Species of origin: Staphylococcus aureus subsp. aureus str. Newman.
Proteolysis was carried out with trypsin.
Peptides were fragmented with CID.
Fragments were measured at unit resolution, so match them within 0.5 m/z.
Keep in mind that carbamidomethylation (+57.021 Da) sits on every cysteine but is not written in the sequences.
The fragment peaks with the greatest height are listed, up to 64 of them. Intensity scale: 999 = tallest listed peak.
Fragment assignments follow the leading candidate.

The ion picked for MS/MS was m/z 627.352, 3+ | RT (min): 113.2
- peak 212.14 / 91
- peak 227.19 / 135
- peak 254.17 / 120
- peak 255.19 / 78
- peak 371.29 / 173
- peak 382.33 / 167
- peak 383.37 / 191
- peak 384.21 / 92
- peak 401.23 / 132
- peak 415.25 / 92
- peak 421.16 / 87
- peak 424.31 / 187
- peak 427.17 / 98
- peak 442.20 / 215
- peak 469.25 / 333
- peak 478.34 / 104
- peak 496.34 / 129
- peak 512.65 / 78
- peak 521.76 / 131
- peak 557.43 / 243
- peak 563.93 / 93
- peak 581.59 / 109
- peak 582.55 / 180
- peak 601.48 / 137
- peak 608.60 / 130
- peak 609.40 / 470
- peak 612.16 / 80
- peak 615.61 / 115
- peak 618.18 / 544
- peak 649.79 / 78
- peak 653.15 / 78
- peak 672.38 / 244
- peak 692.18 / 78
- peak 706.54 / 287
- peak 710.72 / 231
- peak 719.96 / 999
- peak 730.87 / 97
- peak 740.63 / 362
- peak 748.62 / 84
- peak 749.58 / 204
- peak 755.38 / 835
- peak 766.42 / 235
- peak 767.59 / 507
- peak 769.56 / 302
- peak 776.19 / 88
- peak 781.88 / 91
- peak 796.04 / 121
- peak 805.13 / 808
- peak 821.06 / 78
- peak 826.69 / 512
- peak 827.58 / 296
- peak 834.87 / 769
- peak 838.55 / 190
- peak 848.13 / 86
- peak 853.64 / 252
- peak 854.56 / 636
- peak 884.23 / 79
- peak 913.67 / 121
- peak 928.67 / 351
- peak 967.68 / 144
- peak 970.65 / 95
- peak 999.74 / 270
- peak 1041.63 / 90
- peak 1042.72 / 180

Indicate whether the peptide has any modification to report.
Yes, list a heavy SILAC label on K19.

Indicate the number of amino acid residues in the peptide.
Length: 19 residues.

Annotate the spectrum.
y2 +GK[+8.0142]: 212.14
y4 +GL: 382.33
y5 +S: 469.25
y6 +L: 582.55
y8 +GQ: 767.59
y9 +A: 838.55
y10 +E: 967.68
y14++: 719.96
y15++ +A: 755.38
y16++ +V: 805.13
y17++ +V: 854.56
b4: 371.29
b5 +A: 442.20
b7 +PN: 653.15
b8 +L: 766.42
b9 +F: 913.67
b10 +E: 1042.72
b10++: 521.76
b11++ +A: 557.43
b13++ +GQ: 649.79
b14++ +L: 706.54
b17++ +SGL: 834.87
b3-H2O: 254.17
b5-H2O: 424.31
b10-H2O++: 512.65
b16-H2O++: 769.56

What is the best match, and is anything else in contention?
{"ATVVAPNLFEAGQLSGLGK[+8.0142]": "almost certain"}

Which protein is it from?
pyridoxal kinase (thiD, A0A0H3K777), residues 133 to 151.